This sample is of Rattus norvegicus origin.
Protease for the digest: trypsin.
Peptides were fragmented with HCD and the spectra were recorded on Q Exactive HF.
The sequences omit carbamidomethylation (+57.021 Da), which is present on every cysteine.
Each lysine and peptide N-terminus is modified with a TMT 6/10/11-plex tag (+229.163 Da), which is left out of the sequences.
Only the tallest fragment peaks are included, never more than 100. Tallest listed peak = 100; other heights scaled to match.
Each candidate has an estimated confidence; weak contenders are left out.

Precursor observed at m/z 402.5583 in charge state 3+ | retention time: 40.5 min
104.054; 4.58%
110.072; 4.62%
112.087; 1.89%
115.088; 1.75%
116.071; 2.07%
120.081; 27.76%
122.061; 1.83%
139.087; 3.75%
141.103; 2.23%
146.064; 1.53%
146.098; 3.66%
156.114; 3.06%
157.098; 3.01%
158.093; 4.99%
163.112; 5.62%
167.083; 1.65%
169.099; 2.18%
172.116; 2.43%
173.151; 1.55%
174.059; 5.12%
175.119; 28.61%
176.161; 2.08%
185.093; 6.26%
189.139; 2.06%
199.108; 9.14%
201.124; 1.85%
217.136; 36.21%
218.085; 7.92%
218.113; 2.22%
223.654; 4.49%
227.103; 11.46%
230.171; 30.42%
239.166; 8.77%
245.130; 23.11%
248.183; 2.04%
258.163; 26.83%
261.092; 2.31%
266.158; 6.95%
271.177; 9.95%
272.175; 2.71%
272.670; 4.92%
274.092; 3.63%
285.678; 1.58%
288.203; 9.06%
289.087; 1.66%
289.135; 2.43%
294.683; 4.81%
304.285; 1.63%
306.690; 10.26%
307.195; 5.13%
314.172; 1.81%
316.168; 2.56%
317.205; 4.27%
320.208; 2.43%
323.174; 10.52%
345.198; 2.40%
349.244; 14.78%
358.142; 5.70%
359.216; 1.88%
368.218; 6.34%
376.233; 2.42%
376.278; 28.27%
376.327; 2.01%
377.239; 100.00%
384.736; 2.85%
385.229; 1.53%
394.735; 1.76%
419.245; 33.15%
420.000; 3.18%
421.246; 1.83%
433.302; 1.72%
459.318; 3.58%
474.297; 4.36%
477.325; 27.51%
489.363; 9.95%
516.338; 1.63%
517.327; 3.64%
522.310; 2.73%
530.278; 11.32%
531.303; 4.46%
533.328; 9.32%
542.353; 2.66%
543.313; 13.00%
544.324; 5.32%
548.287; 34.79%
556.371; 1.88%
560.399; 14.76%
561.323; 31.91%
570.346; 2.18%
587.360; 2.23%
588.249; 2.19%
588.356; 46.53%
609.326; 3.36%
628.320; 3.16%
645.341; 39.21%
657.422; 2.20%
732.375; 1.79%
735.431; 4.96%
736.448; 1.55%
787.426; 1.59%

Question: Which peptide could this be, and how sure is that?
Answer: FPSPEMIR
Reliability: confident
Next best: nothing close

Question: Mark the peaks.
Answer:
104.054,immonium M
112.087,immonium R-NH3
120.081,immonium F
157.098,internal PS-CO
158.093,y1-NH3
167.083,internal PS-H2O
175.119,y1
185.093,internal PS
199.108,internal PE-CO
227.103,internal PE
230.171,intact tag
261.092,internal EM
271.177,y2-NH3
288.203,y2
314.172,y5-H2O^2
323.174,y5^2
349.244,a1
358.142,internal PEM
377.239,b1
419.245,y3
474.297,b2
530.278,y4-H2O
533.328,a3
543.313,b3-H2O
548.287,y4
561.323,b3
628.320,y5-NH3
645.341,y5
732.375,y6
787.426,b5

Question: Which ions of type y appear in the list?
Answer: y1, y2, y3, y4, y5 and y6.

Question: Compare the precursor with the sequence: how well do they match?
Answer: Calculated m/z: 402.5565; error: +4.4 ppm.

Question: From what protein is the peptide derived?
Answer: Secretogranin-2 (Scg2, P10362), residues 50 to 57.

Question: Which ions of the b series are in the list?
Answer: b1, b2, b3 and b5.